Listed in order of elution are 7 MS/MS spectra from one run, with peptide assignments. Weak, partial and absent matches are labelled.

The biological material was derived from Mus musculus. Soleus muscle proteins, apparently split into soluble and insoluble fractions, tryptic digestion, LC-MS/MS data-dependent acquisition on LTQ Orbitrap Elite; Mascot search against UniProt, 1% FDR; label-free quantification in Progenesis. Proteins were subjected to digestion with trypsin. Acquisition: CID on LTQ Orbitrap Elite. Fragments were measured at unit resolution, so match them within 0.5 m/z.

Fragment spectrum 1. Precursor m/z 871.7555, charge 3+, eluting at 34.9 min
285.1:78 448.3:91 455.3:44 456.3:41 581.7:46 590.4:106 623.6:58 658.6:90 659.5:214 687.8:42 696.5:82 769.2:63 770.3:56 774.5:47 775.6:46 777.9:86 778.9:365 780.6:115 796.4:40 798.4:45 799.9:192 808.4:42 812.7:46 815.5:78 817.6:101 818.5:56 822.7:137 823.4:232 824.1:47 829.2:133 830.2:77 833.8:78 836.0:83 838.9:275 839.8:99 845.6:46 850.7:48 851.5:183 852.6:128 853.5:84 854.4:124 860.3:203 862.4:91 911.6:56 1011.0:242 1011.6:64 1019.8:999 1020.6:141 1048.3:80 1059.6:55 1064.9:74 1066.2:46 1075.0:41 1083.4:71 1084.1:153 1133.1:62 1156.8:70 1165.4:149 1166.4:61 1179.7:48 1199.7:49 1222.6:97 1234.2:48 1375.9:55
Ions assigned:
* 851.5 = y7
* 1179.7 = y10
* 590.4 = y10^2
* 777.9 = y13^2
* 1019.8 = y17^2
* 1165.4 = y19^2
* 285.1 = b2
* 448.3 = b3
* 1059.6 = b8
* 1222.6 = b9
* 774.5 = b12^2
* 1064.9 = b17^2
* 1133.1 = b18^2
* 1234.2 = b20^2
* 823.4 = b20^3
* 696.5 = y12^2 or y6-18
* 852.6 = y7+i
Rank 1: (cam)-LNYKPQEEYPDLSKHNNHMAK (confidence 65%)

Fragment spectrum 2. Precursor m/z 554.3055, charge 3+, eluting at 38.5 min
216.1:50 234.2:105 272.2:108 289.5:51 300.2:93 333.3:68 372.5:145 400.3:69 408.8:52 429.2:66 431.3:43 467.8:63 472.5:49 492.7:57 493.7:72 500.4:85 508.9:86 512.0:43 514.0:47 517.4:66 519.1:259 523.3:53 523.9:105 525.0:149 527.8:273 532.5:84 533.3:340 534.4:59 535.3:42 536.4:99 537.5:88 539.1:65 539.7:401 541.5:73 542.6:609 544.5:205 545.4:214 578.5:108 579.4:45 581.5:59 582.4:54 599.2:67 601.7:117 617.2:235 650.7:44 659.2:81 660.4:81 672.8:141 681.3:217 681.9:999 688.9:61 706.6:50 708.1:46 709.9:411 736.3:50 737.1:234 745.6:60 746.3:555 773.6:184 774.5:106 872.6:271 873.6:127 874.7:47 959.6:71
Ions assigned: none made
Rank 1: none found

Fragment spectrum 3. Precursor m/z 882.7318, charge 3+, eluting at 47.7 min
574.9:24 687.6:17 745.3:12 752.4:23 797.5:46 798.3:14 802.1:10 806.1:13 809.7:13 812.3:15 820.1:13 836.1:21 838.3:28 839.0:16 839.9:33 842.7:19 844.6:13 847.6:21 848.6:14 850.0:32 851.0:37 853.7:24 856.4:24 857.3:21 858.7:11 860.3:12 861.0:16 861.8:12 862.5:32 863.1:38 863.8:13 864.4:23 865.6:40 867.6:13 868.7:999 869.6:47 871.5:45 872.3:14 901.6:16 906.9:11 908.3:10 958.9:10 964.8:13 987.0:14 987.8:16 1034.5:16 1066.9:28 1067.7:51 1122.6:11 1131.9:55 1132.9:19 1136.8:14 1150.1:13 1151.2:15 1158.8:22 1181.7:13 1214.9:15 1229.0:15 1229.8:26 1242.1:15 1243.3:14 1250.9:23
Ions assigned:
* 574.9 = y10^2
* 752.4 = y13^2
* 1066.9 = y18^2
* 865.6 = b14^2
Rank 1: (carb)-VNKEC(cam)C(cam)HGDLLEC(cam)ADDRAELAK (confidence 25%); else VNK(carb)EC(cam)C(cam)HGDLLEC(cam)ADDRAELAK (confidence 15%)

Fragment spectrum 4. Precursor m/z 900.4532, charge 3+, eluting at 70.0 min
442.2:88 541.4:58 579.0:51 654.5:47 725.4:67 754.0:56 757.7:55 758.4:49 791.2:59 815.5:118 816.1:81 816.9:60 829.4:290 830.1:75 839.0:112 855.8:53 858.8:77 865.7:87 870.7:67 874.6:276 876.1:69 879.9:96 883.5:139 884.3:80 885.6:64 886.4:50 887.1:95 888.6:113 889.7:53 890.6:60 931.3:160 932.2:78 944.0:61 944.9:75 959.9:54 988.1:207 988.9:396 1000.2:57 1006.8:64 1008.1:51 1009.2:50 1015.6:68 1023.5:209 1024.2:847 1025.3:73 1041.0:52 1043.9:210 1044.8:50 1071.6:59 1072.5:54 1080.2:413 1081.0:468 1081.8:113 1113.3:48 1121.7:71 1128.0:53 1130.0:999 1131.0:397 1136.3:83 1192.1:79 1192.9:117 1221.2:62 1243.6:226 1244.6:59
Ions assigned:
* 815.5 = y13^2
* 931.3 = y15^2
* 988.1 = y16^2
* 1023.5 = y17^2
* 1080.2 = y18^2
* 1130.0 = y19^2
* 829.4 = y22^3
* 442.2 = b5
* 541.4 = b6
* 654.5 = b7
* 725.4 = b8
Rank 1: DVGGIVLANAC(cam)GPC(cam)IGQWDRK(cam)DIK (confidence 20%); else DVGGIVLANAC(cam)GPC(cam)IGQWDRKDIK(cam) (confidence 5%); else DVGGIVLANAC(cam)GPC(cam)IGQWD(cam)RKDIK (confidence 5%); else DVGGIVLANAC(cam)GPC(cam)IGQWDRKD(cam)IK (confidence 5%)

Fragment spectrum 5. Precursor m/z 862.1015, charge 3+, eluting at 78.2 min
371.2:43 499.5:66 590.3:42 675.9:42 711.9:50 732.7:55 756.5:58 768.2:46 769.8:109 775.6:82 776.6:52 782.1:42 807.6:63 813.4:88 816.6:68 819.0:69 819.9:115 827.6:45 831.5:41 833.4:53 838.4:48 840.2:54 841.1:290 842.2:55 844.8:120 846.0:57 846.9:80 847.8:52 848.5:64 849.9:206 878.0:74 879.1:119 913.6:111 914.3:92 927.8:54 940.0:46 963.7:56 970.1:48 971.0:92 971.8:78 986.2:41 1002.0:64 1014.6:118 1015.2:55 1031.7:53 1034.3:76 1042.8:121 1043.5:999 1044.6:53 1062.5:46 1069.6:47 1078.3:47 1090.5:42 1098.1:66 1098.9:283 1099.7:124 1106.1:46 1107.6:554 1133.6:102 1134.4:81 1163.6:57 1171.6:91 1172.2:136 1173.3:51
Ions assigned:
* 675.9 = y12^2
* 849.9 = y15^2
* 878.0 = y16^2
* 913.6 = y17^2
* 971.0 = y18^2
* 1014.6 = y19^2
* 1042.8 = y20^2
* 1107.6 = y21^2
* 1171.6 = y22^2
* 371.2 = b4
* 844.8 = b17-18^2 or b17-17^2
Rank 1: AGLEQGSDAGYLAESQKFGELALTK via the M+1 peak (confidence 30%); else AGLEQ(deam)GSDAGYLAESQKFGELALTK (confidence 25%); else AGLEQGSDAGYLAESQ(deam)KFGELALTK (confidence 20%)

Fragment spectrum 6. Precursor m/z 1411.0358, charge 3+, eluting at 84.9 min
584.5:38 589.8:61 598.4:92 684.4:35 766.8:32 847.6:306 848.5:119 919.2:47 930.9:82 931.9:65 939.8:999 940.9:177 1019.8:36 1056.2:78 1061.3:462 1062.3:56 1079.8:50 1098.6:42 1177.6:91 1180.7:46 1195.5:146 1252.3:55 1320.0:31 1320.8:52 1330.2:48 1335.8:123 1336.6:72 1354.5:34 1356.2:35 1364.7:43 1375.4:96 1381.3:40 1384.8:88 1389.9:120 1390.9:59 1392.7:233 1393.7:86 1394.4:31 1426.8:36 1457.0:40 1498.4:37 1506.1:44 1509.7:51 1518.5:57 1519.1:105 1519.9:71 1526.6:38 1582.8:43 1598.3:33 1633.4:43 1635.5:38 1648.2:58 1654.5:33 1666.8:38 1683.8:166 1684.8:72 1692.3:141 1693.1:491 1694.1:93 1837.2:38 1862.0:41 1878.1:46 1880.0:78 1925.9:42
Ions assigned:
* 684.4 = y6
* 847.6 = y7
* 1518.5 = y29^2
* 1335.8 = y38^3
* 1195.5 = b11
* 598.4 = b11^2
* 1878.1 = b18
* 939.8 = b18^2
* 1061.3 = b21^2
* 1692.3 = b33^2
* 1683.8 = b33-17^2 or b33-18^2
* 848.5 = y7+i
Rank 1: KPRPTRAEGSDVANAVLDGADC(cam)IMLSGETAKGDYPLEAVR via the M+1 peak (confidence 45%); else KPRPTRAEGSDVAN(deam)AVLDGADC(cam)IMLSGETAKGDYPLEAVR (confidence 15%)

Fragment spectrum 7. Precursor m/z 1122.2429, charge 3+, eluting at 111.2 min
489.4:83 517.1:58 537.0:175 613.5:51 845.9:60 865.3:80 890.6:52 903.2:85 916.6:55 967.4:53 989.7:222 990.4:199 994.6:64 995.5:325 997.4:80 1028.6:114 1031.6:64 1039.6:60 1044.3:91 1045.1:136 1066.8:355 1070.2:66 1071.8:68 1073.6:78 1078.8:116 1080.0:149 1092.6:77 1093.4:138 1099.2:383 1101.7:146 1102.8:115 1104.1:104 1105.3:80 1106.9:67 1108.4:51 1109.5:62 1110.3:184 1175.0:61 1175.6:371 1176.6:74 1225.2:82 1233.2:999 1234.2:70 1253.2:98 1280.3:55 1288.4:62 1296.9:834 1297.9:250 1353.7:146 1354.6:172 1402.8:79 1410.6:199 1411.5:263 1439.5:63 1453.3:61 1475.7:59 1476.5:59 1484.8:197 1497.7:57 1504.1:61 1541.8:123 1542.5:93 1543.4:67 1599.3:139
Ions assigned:
* 489.4 = y4
* 537.0 = y9^2
* 995.5 = y18^2
* 1045.1 = y19^2
* 1175.6 = y21^2
* 1233.2 = y22^2
* 1296.9 = y23^2
* 865.3 = y23^3
* 1353.7 = y24^2
* 903.2 = y24^3
* 1410.6 = y25^2
* 1541.8 = y27^2
* 1028.6 = y27^3
* 1599.3 = y28^2
* 1225.2 = b22^2
* 1288.4 = y23-18^2
* 997.4 = b9-18
Rank 1: APNDFNLKDFNVGGYIQ(deam)AVLDRNLAENISR (confidence 20%); else APNDFNLKDFNVGGYIQAVLDRN(deam)LAENISR (confidence 10%)